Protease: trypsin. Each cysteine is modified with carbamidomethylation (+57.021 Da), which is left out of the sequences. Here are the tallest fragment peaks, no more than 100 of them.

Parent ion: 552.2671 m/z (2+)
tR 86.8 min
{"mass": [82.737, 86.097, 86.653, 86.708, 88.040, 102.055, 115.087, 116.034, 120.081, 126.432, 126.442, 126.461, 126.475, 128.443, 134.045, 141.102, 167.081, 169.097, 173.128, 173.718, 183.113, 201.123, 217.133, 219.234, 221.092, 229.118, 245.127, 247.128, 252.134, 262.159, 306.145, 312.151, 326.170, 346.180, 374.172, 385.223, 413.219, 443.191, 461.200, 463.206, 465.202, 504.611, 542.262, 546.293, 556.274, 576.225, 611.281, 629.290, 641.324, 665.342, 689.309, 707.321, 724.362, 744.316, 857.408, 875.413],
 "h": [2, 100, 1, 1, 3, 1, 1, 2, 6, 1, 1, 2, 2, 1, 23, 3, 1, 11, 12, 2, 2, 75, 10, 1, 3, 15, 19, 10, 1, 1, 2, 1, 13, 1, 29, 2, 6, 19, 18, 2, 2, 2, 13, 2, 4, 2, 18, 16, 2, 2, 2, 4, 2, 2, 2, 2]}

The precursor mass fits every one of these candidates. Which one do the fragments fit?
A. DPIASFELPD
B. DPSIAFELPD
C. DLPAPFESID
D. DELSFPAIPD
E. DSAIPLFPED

Option C. Series b and y, matched ions: 3 for A, 1 for B, 9 for C, 2 for D and 1 for E.

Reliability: 98%
Peaks accounted for:
- 134.045: y1
- 247.128: y2
- 463.206: y4
- 707.321: y6
- 875.413: y8
- 229.118: b2
- 326.170: b3
- 641.324: b6
- 857.408: b8
- 116.034: y1-H2O
- 689.309: y6-H2O
- 88.040: a1
- 201.123: a2
- 141.102: int. PA-CO
- 169.097: int. PA
- 217.133: int. PF-CO
- 245.127: int. PF
- 374.172: int. PFE
- 413.219: int. PAPF
- 461.200: int. PFES
- 542.262: int. PAPFE
- 629.290: int. PAPFES
- 86.097: imm L/I
- 102.055: imm E
- 120.081: imm F